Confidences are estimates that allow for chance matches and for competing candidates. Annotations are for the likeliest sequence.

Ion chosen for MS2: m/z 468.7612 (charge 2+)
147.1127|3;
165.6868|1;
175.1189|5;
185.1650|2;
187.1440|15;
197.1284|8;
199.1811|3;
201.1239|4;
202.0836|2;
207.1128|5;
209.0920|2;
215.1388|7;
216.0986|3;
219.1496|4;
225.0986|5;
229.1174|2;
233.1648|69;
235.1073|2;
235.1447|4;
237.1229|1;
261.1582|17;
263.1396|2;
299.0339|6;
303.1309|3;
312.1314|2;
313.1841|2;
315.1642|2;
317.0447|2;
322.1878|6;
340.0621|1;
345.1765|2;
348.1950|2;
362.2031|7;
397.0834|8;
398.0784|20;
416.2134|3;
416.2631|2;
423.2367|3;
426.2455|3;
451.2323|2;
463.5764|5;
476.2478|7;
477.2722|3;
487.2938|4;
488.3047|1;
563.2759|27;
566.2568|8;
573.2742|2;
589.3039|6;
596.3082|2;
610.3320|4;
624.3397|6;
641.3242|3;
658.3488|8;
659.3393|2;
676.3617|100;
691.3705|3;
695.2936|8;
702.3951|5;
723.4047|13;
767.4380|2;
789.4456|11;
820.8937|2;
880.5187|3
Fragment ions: 147.1127 y1; 362.2031 y3; 476.2478 y4; 563.2759 y5; 789.4456 y7; 261.1582 b2; 676.3617 b6; 345.1765 y3-NH3; 658.3488 b6-H2O; 659.3393 b6-NH3; 233.1648 a2; 201.1239 LS internal; 202.0836 SN internal; 216.0986 NT internal; 303.1309 SNT internal; 315.1642 LSN internal; 416.2134 LSNT internal
Putative IDs:
1. FILSNTNK, probability 99%
Mods: none
Calculated monoisotopic mass: 935.5076 Da
Mass error: +0.2 ppm
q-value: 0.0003

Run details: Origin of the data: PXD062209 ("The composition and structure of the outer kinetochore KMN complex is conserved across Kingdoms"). Organism(s): Arabidopsis thaliana. Affinity purification coupled to mass spectrometry in Arabidopsis cell suspension cultures was used to define the composition of the outer kinetochore KMN complex in plants. DSN1, CSM1 (N- and C-terminal GSrhino fusions) and KNL1 (N-terminal fusion) served as baits, each purified in triplicate. Interactors were filtered against a large control AP-MS dataset of non-related baits. The sample: material: cell suspension culture; extract: GSrhino affinity purification, on-bead digest. The digestion used trypsin. Instrument = Q Exactive.